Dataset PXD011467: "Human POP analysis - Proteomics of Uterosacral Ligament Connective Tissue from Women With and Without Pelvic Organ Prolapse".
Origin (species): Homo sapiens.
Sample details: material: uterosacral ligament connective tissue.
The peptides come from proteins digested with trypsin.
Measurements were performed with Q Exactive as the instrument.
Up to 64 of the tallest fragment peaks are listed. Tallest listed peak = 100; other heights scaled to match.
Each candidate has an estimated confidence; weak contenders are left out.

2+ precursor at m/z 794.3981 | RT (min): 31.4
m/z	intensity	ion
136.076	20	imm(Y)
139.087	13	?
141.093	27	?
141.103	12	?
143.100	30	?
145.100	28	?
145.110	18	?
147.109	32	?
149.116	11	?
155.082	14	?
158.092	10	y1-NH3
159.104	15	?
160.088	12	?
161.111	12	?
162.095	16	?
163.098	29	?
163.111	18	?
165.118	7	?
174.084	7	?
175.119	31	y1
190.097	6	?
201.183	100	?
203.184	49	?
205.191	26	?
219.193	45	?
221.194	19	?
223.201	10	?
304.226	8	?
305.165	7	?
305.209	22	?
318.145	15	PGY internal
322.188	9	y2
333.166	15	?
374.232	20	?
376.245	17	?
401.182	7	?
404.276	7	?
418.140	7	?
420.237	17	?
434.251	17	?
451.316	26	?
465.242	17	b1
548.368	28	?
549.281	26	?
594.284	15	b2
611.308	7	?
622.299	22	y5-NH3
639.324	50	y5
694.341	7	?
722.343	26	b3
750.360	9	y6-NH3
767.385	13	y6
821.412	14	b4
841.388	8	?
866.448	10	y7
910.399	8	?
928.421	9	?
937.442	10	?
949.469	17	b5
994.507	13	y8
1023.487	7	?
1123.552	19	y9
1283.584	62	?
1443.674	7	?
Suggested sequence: (+304.21)-C(+57.02)EQVQPGYFR - 0.99
Molecular formula: C63[13C]7H106N19[15N]O20S | Calculated monoisotopic mass: 1586.7818 Da | Bonds covered: 7 of 9 | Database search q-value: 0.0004 | Precursor neutral mass: 1586.782 Da